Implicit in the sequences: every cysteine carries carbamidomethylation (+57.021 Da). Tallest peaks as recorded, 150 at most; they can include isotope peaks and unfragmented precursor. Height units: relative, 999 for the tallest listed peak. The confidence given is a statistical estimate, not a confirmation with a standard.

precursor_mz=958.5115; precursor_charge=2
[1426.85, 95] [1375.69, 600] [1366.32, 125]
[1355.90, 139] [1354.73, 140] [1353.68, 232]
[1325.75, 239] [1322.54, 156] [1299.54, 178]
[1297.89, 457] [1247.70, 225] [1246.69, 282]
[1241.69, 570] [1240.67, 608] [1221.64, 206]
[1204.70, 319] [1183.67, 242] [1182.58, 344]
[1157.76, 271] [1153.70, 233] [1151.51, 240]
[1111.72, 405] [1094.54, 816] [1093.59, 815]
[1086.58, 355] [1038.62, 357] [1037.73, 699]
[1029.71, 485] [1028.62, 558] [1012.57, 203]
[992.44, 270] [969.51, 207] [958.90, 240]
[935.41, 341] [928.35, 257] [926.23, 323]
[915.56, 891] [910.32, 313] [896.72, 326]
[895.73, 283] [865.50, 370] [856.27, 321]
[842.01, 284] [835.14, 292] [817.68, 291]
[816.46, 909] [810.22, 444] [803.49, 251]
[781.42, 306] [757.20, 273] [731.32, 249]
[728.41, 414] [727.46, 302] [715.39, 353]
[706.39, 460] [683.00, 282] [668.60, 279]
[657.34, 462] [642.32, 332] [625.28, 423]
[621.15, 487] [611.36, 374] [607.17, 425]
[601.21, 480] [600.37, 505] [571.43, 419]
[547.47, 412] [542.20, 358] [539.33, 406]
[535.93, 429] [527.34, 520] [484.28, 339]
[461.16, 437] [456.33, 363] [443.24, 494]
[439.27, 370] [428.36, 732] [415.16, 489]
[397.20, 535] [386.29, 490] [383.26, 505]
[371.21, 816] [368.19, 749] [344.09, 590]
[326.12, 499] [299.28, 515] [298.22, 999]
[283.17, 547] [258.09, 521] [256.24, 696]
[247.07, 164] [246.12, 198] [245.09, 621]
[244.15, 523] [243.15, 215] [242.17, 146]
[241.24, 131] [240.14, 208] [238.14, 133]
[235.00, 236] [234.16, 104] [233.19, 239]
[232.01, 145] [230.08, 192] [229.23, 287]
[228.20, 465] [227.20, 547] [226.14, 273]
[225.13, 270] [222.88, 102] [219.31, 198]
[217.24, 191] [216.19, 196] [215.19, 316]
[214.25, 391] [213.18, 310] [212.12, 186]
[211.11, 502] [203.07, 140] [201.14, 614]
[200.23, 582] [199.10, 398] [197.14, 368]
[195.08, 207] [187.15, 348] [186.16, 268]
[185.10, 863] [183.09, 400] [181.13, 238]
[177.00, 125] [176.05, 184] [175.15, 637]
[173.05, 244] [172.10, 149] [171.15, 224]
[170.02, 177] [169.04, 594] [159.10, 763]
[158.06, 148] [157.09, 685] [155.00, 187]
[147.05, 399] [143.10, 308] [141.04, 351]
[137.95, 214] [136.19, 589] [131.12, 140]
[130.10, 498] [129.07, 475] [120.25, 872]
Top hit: LAAADLDAM[Oxidation]LVTDLVNVR (confidence 0.90)
Modifications: oxidation on M9; Calculated monoisotopic mass: 1915.0085 Da; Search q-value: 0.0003; Protein's organism: Mycolicibacterium smegmatis; Neutral mass: 1915.008 Da
Assigned peaks: 816.46 is y7 | 915.56 is y8 | 185.10 is b2 | 256.24 is b3 or y2-H2O | 157.09 is a2 or y1-H2O | 175.15 is y1 | 1028.62 is y9 | 600.37 is y5 | 715.39 is y6 | 1246.69 is y11 | 1247.70 is y11 13C | 238.14 is b3-H2O

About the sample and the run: The sample originates from Mycolicibacterium smegmatis. Conditions of this sample: material: whole cells; medium: Middlebrook 7H9; time: mid-exponential phase (OD600 0.8); genotype: nagA deletion mutant. Digestion: trypsin. The instrument was Orbitrap Fusion. Expect fragment mass errors of up to 0.5 m/z.